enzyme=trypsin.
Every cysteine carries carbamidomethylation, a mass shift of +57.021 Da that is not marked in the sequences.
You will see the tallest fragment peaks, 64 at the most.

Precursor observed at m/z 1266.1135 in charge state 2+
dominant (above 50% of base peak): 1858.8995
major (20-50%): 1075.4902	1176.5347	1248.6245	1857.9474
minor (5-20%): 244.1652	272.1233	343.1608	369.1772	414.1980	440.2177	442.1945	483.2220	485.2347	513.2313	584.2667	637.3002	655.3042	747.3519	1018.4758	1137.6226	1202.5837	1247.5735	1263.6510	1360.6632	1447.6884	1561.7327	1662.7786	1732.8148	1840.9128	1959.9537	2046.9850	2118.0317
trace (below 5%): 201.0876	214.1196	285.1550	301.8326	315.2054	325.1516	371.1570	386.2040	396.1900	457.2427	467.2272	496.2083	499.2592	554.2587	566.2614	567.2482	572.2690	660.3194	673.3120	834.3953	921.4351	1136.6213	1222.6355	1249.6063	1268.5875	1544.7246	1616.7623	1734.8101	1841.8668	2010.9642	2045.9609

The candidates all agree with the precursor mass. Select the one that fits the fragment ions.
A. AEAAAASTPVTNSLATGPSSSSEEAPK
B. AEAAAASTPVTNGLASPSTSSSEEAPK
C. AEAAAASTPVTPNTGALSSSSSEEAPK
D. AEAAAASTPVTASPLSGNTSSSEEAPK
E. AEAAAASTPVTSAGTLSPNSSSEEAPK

A, which is AEAAAASTPVTNSLATGPSSSSEEAPK.

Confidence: 99%
Labelled peaks:
244.1652	y2
315.2054	y3
660.3194	y6
747.3519	y7
1018.4758	y10
1075.4902	y11
1176.5347	y12
1247.5735	y13
1360.6632	y14
1447.6884	y15
1561.7327	y16
1662.7786	y17
1858.8995	y19
1959.9537	y20
2046.9850	y21
2118.0317	y22
201.0876	b2
272.1233	b3
343.1608	b4
414.1980	b5
485.2347	b6
572.2690	b7
673.3120	b8
1841.8668	y19-17
921.4351	y19-17(2+)
325.1516	b4-18
396.1900	b5-18
467.2272	b6-18
554.2587	b7-18
655.3042	b8-18
386.2040	a5
457.2427	a6
214.1196	int(AAA)
285.1550	int(AAAA)